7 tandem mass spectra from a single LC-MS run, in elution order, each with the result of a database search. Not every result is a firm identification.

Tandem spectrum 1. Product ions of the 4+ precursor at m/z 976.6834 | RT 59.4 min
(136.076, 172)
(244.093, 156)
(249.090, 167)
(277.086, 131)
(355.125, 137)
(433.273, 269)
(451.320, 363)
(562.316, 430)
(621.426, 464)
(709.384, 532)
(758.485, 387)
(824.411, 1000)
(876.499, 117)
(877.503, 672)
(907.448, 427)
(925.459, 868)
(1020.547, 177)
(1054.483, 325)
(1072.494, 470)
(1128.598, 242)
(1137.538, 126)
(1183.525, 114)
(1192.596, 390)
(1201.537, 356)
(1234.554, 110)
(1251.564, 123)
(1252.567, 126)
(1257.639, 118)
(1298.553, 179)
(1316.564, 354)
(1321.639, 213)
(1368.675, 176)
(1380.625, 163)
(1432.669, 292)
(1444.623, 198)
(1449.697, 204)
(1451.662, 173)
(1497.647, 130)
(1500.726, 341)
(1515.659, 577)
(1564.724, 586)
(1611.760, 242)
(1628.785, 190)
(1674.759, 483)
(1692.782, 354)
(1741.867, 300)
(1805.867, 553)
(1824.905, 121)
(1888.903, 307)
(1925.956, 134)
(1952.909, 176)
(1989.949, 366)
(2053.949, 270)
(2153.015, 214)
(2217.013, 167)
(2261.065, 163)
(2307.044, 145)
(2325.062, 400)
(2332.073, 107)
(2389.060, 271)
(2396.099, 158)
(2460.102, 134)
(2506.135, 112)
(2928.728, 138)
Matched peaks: {"y1": 451.320, "y3": 621.426, "y4": 758.485, "y14": 1952.909, "y15": 2053.949, "y16": 2217.013, "y18": 2389.060, "y19": 2460.102, "b1": 433.273, "b2": 562.316, "b3": 709.384, "b4": 824.411, "b5": 925.459, "b6": 1072.494, "b7": 1201.537, "b8": 1316.564, "b9": 1444.623, "b10": 1515.659, "b5-H2O": 907.448, "b6-H2O": 1054.483, "b7-CH4SO": 1137.538, "b7-H2O": 1183.525, "b8-CH4SO": 1252.567, "b8-H2O": 1298.553, "b9-CH4SO": 1380.625, "b10-CH4SO": 1451.662, "b10-H2O": 1497.647, "internal DQ": 244.093, "internal TM[Oxidation]": 249.090, "internal M[Oxidation]E": 277.086, "imm Y": 136.076}
Best match: [TMTpro]-QEFDTM[Oxidation]EDQAGDYTMLQDQEGDM[Dioxidation]DHGLK[TMTpro] (low, 45%) or [TMTpro]-QEFDTM[Oxidation]EDQAGDYTM[Dioxidation]LQDQEGDMDHGLK[TMTpro] (very low, 20%) or [TMTpro]-QEFDTMEDQAGDYTM[Dioxidation]LQDQEGDM[Oxidation]DHGLK[TMTpro] (very low, 15%) or other (very low, 20%)

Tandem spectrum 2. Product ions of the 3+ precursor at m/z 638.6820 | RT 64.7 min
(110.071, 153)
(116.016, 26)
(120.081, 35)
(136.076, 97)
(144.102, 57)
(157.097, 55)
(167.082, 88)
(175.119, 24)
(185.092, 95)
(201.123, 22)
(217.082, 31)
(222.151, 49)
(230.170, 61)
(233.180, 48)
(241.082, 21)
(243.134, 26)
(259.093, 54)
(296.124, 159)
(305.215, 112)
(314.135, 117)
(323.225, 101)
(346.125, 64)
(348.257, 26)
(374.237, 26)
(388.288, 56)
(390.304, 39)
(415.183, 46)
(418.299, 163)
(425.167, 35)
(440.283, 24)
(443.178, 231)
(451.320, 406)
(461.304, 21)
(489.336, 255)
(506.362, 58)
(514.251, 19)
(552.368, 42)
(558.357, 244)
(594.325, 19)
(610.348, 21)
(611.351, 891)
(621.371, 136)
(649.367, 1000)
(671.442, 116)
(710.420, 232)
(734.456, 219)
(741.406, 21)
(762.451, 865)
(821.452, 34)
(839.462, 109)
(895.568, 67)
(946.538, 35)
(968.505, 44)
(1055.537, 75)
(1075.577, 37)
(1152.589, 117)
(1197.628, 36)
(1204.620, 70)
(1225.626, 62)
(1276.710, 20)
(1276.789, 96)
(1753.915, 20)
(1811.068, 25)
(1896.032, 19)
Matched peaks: {"y1": 451.320, "y2": 611.351, "y3": 710.420, "y4": 839.462, "y5": 968.505, "y6": 1055.537, "y7": 1152.589, "b1": 418.299, "b2": 489.336, "b3": 649.367, "b4": 762.451, "b6": 946.538, "b7": 1075.577, "b8": 1204.620, "y2-NH3": 594.325, "y4-H2O": 821.452, "a1": 390.304, "a3": 621.371, "a4": 734.456, "internal PS-CO": 157.097, "internal PS-H2O": 167.082, "internal PS": 185.092, "internal SE": 217.082, "internal EE-H2O": 241.082, "internal EE": 259.093, "internal PSE-H2O": 296.124, "internal PSE": 314.135, "internal SEE": 346.125, "internal PSEE": 443.178, "intact tag": 305.215}
Best match: [TMTpro]-LAC[Carbamidomethyl]IPSEEVC[Carbamidomethyl]K[TMTpro] (high, 99%)
Calculated mass: 1913.0248 Da | Explained intensity: 76%

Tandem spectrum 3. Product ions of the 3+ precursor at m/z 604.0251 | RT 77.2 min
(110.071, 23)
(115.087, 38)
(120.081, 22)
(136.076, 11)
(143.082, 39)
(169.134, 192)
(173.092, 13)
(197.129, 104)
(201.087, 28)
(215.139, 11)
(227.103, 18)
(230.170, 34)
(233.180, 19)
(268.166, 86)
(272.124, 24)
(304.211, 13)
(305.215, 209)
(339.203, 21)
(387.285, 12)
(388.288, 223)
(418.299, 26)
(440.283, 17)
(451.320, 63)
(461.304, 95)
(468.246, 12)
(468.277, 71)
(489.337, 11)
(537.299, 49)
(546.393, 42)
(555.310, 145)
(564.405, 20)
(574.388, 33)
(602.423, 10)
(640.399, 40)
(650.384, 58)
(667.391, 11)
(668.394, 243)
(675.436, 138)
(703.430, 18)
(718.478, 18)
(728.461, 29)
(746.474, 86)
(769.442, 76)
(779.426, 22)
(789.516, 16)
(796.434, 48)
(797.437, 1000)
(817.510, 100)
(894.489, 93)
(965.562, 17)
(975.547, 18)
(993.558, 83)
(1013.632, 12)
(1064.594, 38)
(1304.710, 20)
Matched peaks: {"y1": 451.320, "y2": 564.405, "y3": 675.436, "y4": 746.474, "y5": 817.510, "y7": 1013.632, "b1": 468.277, "b2": 555.310, "b3": 668.394, "b4": 797.437, "b5": 894.489, "b6": 993.558, "b7": 1064.594, "y2-H2O": 546.393, "y4-H2O": 728.461, "b2-H2O": 537.299, "b3-H2O": 650.384, "b4-H2O": 779.426, "b6-H2O": 975.547, "a1": 440.283, "a3": 640.399, "a4": 769.442, "a6": 965.562, "internal AA-CO": 115.087, "internal AA": 143.082, "internal PV-CO": 169.134, "internal PV": 197.129, "internal EP": 227.103, "internal PVA": 268.166, "internal PVAA": 339.203, "imm Y": 136.076, "intact tag": 305.215}
Best match: [TMTpro]-YSLEPVAAE[Dehydrated]LK[TMTpro] (fairly high, 85%) or other (very low, 15%)
Calculated mass: 1809.0533 Da | Explained intensity: 81%

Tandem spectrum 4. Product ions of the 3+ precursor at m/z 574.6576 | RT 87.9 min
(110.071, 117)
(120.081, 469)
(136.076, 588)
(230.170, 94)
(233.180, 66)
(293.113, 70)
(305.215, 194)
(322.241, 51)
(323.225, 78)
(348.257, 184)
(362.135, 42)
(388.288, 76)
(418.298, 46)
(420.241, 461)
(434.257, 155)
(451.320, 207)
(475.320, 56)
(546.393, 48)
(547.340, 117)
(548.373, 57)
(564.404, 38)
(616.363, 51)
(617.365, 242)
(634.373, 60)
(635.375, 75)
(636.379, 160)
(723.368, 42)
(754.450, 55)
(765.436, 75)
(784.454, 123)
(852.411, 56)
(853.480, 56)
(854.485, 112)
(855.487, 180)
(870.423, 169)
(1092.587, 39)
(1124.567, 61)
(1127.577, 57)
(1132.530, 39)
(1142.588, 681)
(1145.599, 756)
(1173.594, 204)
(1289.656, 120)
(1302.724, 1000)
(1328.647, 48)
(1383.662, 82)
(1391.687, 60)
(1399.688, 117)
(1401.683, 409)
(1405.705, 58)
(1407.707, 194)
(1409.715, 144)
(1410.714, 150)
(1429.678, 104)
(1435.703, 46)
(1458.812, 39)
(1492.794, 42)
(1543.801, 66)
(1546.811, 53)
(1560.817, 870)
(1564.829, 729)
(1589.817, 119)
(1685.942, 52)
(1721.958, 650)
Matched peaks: {"y1": 451.320, "y6": 1092.587, "y8": 1302.724, "b1": 420.241, "precursor": 1721.958, "internal PLTLFE[Cation:Na]": 723.368, "imm F": 120.081, "intact tag": 305.215}
Best match: [TMTpro]-DPLTLFEEK[TMTpro] and a sodium ion in place of a proton (+21.982 Da), position not fixed by the fragments (low, 45%) or other (low, 55%)

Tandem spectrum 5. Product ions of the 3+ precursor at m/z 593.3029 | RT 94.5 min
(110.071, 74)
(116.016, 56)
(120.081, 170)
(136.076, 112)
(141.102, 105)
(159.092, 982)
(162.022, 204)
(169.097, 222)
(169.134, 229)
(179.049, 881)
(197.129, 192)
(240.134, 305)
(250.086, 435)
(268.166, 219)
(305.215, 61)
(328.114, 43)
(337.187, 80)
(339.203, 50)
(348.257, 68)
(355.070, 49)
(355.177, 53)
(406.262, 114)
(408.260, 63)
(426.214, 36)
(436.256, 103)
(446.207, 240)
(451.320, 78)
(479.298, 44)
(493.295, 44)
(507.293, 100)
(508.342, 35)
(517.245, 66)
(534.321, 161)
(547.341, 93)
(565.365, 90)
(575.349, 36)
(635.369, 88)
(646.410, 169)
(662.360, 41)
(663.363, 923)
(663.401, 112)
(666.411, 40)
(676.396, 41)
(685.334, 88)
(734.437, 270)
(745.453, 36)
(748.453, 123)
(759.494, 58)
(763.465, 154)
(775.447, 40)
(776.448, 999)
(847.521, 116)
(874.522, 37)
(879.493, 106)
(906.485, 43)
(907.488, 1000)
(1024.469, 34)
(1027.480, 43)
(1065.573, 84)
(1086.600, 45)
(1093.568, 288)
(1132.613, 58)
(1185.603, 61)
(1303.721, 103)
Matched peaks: {"y1": 179.049, "y2": 250.086, "y4": 446.207, "y5": 517.245, "y7": 685.334, "b1": 406.262, "b2": 534.321, "b3": 663.363, "b4": 776.448, "b5": 907.488, "b6": 1093.568, "a3": 635.369, "a4": 748.453, "a5": 879.493, "a6": 1065.573, "internal PA-CO": 141.102, "internal PA": 169.097, "internal PV-CO": 169.134, "internal PV": 197.129, "internal PAA": 240.134, "internal APV": 268.166, "internal PAAP": 337.187, "internal AAPV": 339.203, "internal WPA": 355.177, "internal WPAA": 426.214, "internal PAAPV": 436.256, "internal PAAPVA": 507.293, "imm W": 159.092, "intact tag": 305.215}
Best match: [TMTpro]-TQELMWPAAPVAC[Carbamidomethyl] (high, 99%)
Calculated mass: 1776.8864 Da | Explained intensity: 75%

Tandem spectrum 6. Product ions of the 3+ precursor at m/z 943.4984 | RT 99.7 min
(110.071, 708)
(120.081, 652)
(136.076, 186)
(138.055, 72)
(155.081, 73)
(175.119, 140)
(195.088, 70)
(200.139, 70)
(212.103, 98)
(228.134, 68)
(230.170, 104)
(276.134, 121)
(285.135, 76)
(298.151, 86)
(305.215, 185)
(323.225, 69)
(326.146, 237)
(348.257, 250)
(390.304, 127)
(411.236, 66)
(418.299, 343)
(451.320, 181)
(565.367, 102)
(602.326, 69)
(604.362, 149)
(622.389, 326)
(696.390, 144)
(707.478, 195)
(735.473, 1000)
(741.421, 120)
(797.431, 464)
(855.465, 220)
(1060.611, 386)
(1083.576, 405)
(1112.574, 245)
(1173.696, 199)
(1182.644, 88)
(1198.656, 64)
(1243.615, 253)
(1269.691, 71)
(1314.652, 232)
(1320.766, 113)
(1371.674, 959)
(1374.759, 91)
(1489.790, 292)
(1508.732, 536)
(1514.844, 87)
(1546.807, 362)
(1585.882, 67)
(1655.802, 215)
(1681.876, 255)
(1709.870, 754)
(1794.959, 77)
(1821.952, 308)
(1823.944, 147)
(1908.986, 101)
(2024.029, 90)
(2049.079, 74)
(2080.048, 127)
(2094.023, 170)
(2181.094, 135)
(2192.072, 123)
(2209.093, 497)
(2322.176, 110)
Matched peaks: {"y1": 175.119, "y6": 797.431, "y9": 1112.574, "y10": 1243.615, "y11": 1314.652, "y12": 1371.674, "y13": 1508.732, "y14": 1655.802, "y19": 2094.023, "b1": 418.299, "b2": 565.367, "b3": 622.389, "b4": 735.473, "b8": 1060.611, "b9": 1173.696, "b10": 1320.766, "b12": 1514.844, "b13": 1585.882, "a1": 390.304, "a4": 707.478, "internal PG": 155.081, "internal HG": 195.088, "internal NI-CO": 200.139, "internal PGG": 212.103, "internal NI": 228.134, "internal FH": 285.135, "internal PGGN": 326.146, "imm H": 110.071, "imm F": 120.081, "imm Y": 136.076, "intact tag": 305.215}
Best match: [TMTpro]-IFGLPGGNIFHGAMSLDQLYFAR (high, 99%)
Calculated mass: 2827.4804 Da | Explained intensity: 60%

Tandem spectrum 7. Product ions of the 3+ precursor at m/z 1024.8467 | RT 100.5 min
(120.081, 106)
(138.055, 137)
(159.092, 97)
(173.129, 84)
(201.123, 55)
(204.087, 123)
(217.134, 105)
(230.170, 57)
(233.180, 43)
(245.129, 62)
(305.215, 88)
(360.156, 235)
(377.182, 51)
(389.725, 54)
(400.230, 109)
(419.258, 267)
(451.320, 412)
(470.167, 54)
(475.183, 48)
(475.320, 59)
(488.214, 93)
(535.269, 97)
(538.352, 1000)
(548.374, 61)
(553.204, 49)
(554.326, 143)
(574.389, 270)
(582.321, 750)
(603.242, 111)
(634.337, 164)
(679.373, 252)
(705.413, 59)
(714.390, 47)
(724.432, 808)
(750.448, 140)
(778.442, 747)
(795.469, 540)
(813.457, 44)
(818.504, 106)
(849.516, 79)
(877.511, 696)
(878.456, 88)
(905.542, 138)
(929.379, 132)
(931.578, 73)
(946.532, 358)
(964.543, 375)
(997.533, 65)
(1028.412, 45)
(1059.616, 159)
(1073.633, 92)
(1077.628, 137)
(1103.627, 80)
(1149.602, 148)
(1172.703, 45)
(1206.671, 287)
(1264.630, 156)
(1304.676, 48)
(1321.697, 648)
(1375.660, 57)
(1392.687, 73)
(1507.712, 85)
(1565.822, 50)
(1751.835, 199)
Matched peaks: {"y1": 451.320, "y2": 538.352, "y3": 724.432, "y4": 795.469, "y7": 1149.602, "y8": 1264.630, "y9": 1392.687, "y10": 1507.712, "y12": 1751.835, "b1": 419.258, "b2": 582.321, "b3": 679.373, "b4": 778.442, "b5": 877.511, "b6": 964.543, "b7": 1077.628, "b8": 1206.671, "b9": 1321.697, "b11": 1565.822, "y4-NH3^2": 389.725, "y9-NH3": 1375.660, "b6-H2O": 946.532, "b7-H2O": 1059.616, "b9-NH3": 1304.676, "a2": 554.326, "a4": 750.448, "a5": 849.516, "internal SI-CO": 173.129, "internal SI": 201.123, "internal PF-CO": 217.134, "internal PF": 245.129, "internal DPF": 360.156, "internal DD[Dehydrated]WA": 470.167, "internal DPFD": 475.183, "internal PFDQ": 488.214, "internal PFDQD": 603.242, "imm F": 120.081, "imm W": 159.092, "intact tag": 305.215}
Best match: [TMTpro]-NYPVVSIEDPFDQDD[Dehydrated]WAAWSK[TMTpro] (fairly high, 85%) or other (very low, 15%)
Calculated mass: 3071.5162 Da | Explained intensity: 81%

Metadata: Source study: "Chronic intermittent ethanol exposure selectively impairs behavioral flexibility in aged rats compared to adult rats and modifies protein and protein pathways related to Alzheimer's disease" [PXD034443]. Species of origin: Rattus norvegicus. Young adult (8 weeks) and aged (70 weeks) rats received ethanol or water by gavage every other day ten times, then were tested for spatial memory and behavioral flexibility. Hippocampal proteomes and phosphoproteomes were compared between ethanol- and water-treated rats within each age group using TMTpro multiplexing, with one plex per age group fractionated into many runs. Recorded for this sample: material: hippocampus; time: aged (70 weeks old at start); tmt mix: ethanol gavage and water gavage rats; fraction: 3. Protease used: trypsin. The mass spectrometer was Q Exactive HF.